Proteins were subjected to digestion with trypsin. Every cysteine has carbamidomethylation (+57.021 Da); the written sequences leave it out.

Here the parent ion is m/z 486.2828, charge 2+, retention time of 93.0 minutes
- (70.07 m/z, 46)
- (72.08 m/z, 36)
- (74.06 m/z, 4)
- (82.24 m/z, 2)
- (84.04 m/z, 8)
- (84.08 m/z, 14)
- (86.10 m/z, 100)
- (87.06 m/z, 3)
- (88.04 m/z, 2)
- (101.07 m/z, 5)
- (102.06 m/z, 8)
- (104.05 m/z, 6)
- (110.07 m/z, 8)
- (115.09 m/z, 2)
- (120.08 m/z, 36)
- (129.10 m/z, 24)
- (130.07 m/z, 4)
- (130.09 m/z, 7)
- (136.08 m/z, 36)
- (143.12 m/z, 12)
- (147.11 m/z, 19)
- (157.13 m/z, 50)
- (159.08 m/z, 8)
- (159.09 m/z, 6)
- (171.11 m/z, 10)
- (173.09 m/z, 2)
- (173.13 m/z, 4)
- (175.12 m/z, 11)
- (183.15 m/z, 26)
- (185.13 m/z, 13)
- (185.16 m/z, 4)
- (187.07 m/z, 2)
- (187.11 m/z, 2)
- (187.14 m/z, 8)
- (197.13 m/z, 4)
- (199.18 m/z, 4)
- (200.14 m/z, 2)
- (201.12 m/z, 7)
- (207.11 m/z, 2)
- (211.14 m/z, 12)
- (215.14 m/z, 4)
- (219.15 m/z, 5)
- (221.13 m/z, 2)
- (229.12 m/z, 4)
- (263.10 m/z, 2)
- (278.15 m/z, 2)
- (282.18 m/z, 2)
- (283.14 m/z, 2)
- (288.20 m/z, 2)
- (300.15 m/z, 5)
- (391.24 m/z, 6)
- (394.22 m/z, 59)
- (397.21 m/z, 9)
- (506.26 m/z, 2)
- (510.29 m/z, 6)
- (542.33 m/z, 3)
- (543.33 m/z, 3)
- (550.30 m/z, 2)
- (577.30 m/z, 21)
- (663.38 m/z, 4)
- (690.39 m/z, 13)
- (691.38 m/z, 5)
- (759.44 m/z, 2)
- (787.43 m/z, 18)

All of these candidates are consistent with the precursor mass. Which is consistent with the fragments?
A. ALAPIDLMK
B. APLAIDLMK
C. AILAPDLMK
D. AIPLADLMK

D = AIPLADLMK. Matched fragment ions of the b and y series: 7 for A, 6 for B, 7 for C and 10 for D.

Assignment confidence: 0.99
Peaks accounted for: 86.10: imm L/I | 394.22: y7++ | 157.13: a2+ | 70.07: imm P | 183.15: internal IP-CO | 129.10: y1-H2O+ | 577.30: y5+ | 147.11: y1+ | 787.43: y7+ | 84.08: imm K-NH3 | 690.39: y6+ | 185.13: b2+ | 211.14: internal IP | 397.21: internal PLAD | 159.08: internal AD-CO | 201.12: internal DL-CO | 130.09: y1-NH3+ | 104.05: imm M | 391.24: y3+ | 510.29: internal PLADL | 300.15: internal LAD | 229.12: internal DL | 278.15: y2+ | 88.04: imm D | 506.26: y4+ | 187.07: internal AD | 282.18: b3+